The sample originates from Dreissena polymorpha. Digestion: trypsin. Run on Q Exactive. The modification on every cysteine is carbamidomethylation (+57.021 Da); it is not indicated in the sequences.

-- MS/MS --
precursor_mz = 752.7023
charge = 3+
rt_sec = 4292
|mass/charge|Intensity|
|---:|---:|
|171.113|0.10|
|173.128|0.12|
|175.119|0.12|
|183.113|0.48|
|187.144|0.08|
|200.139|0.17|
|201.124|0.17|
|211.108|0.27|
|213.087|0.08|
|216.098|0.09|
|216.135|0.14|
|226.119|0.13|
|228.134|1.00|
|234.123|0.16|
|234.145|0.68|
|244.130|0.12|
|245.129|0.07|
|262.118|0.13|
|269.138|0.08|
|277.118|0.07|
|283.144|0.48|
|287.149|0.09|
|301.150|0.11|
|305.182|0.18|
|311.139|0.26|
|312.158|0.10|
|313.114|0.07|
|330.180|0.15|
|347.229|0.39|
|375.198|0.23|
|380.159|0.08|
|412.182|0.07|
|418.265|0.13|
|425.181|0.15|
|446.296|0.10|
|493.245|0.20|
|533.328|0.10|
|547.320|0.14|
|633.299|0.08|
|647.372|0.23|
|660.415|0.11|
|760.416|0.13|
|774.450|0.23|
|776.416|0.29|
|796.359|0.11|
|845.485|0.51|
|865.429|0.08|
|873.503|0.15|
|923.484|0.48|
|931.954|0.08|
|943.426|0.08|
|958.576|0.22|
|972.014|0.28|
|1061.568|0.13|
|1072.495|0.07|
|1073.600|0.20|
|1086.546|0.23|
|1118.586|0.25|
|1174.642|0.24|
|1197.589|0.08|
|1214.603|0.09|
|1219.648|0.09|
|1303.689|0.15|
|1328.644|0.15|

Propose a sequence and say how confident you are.
* INFYFDKNQYFENSVISK (0.99)

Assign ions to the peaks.
234.145: y2 | 347.229: y3 | 446.296: y4 | 533.328: y5 | 647.372: y6 | 776.416: y7 | 923.484: y8 | 1086.546: y9 | 1214.603: y10 | 1328.644: y11 | 228.134: b2 | 216.135: y2-H2O | 1197.589: y10-NH3 | 211.108: b2-NH3 | 796.359: b12-H2O^2 | 200.139: a2 | 301.150: internal NSV | 425.181: internal NFY
Likely co-fragmented peptide: VTETDIANLTASIR [z=2] - 175.119: y1 | 201.124: b2 | 547.320: y5 | 774.450: y7 | 845.485: y8 | 1073.600: y10 | 1174.642: y11 | 1303.689: y12